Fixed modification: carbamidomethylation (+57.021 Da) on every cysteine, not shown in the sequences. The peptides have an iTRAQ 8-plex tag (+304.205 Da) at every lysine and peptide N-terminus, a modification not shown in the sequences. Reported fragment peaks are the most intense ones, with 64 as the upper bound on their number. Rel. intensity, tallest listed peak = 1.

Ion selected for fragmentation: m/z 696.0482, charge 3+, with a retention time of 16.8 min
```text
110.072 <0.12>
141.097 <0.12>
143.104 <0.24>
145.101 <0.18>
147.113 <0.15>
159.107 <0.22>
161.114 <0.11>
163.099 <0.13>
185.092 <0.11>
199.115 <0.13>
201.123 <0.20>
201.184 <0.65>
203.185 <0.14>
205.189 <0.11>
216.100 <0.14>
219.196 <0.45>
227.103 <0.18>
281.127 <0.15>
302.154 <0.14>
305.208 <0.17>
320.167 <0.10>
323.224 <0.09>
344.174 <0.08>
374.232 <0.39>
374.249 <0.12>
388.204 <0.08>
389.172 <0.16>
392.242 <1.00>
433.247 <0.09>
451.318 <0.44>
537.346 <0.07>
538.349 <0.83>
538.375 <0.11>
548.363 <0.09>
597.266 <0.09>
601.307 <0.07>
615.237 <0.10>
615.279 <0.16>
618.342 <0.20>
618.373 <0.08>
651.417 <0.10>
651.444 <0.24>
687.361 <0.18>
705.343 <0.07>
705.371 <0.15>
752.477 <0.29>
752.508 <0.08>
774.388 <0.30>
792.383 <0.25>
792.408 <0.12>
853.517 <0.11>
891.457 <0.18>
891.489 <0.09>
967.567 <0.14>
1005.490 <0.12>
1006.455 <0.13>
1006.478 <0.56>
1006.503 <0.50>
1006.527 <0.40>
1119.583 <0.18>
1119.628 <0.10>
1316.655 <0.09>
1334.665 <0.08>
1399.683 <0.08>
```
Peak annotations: 451.32 y1+; 538.35 y2+; 651.44 y3+; 752.48 y4+; 853.52 y5+; 967.57 y6+; 392.24 b1+; 618.34 b3+; 705.37 b4+; 792.41 b5+; 891.46 b6+; 1006.50 b7+; 1119.58 b8+; 1334.67 b10+; 687.36 b4-H2O+; 774.39 b5-H2O+; 1316.66 b10-H2O+
Likeliest peptide: SPESSVDINTTLSK (confidence 0.99)
Chemical formula: C75[13C]14H152N22[15N]2O32
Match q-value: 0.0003
Neutral mass: 2085.123 Da

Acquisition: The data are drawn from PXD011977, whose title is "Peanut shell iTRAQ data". The biological source of the sample is Arachis hypogaea. The peptides result from digestion with trypsin. The mass spectrometer used for acquisition was TripleTOF 5600.